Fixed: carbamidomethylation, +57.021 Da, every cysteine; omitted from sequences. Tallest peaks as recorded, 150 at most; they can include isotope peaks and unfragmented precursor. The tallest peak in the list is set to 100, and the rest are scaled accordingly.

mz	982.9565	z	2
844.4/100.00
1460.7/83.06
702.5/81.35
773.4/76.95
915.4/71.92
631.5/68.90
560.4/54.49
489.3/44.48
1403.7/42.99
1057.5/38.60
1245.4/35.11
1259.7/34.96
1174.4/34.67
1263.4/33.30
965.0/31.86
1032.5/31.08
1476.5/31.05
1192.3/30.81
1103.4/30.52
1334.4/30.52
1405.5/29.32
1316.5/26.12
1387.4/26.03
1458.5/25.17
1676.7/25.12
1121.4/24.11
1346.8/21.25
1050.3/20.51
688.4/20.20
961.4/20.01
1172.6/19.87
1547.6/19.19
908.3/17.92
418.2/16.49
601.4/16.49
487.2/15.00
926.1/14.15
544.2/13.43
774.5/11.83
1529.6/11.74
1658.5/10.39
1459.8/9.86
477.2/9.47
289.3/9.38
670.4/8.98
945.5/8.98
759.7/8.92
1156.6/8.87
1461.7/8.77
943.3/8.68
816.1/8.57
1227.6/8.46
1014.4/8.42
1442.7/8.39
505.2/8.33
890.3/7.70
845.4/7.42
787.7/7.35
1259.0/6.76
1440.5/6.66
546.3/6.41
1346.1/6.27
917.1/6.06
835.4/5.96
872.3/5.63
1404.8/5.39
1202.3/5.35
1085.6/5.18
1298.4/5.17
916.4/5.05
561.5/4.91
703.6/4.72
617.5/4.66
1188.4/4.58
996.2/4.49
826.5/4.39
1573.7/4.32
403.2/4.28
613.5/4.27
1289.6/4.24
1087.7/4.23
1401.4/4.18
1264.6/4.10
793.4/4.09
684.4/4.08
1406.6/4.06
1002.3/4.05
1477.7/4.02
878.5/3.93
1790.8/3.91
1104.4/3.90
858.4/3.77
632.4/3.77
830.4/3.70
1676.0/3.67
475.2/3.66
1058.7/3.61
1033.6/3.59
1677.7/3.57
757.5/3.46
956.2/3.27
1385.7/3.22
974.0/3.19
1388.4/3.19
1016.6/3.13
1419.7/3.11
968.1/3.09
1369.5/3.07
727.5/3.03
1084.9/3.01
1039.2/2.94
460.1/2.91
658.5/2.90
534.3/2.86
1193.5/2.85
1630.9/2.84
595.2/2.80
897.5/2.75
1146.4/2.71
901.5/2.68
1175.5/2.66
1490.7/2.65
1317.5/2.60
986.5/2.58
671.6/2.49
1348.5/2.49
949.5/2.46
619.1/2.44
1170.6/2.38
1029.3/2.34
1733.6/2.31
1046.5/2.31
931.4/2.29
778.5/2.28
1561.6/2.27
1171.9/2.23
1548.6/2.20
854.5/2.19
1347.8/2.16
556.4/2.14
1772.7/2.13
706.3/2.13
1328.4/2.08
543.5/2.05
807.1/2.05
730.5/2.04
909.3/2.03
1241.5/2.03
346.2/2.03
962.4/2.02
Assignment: GGYGGLGGGSDTAAAAAAAAEGGR [secure]
Chemical formula: C79H125N27O32
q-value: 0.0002
Protein: Major ampullate spidroin 3B variant 2 (MaSp3B2, A0A8X7BMF5)
Location: 287-310
Neutral mass: 1963.898 Da
Order not shown by the fragments: Y3-G4, S10-D11
Fragment annotation: 844.4 y10+ | 1460.7 y18+ | 702.5 y8+ or y17++ | 773.4 y9+ | 915.4 y11+ | 631.5 y7+ | 560.4 y6+ | 489.3 y5+ | 1403.7 y17+ | 1174.4 b15-H2O+ | 1263.4 b16+ | 1032.5 b13-H2O+ | 1476.5 b19+ | 1192.3 b15+ | 1103.4 b14-H2O+ | 1334.4 b17+ | 1405.5 b18+ | 1316.5 b17-H2O+ | 1458.5 b19-H2O+ | 1676.7 b21+ | 1121.4 b14+ | 1346.8 y16+ | 1050.3 b13+ | 961.4 b12-H2O+ | 1547.6 b20+ | 418.2 y4+ | 601.4 b8-H2O+ | 487.2 b6-H2O+ | 926.1 y22++ | 544.2 b7-H2O+ or y13++ | 774.5 y9+ iso1 | 1529.6 b20-H2O+ | 1658.5 b21-H2O+ | 477.2 a6+ | 289.3 y3+ | 945.5 y23-H2O++ | 1461.7 y18+ iso1 | 816.1 y20++ | 1442.7 y18-H2O+ | 505.2 b6+ | 845.4 y10+ iso1 | 1404.8 y17+ iso1 | 916.4 y11+ iso1 | 561.5 y6+ iso1 | 826.5 y10-H2O+ | 1573.7 y19+ | 1289.6 y15+ | 1264.6 b16+ iso1 | 684.4 y8-H2O+ | 1406.6 b18+ iso1 | 1477.7 b19+ iso1 | 878.5 b11+ | 1790.8 b23+ | 1104.4 b14-H2O+ iso1 | 632.4 y7+ iso1 | 1033.6 b13-H2O+ iso1 | 1677.7 b21+ iso1 | 1385.7 y17-H2O+ | 534.3 a7+ | 897.5 y11-H2O+ | 1175.5 b15-H2O+ iso1 | 1317.5 b17-H2O+ iso1 | 986.5 y12+ | 1548.6 b20+ iso1 | 1347.8 y16+ iso1 | 1772.7 b23-H2O+ | 962.4 b12-H2O+ iso1

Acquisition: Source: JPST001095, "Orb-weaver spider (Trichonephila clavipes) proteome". The sample was obtained from Trichonephila clavipes. Experimental condition: material: dragline silk. Proteins were subjected to digestion with trypsin. Which instrument? LTQ Orbitrap. Low-resolution MS/MS; allow 0.5 m/z on fragment masses.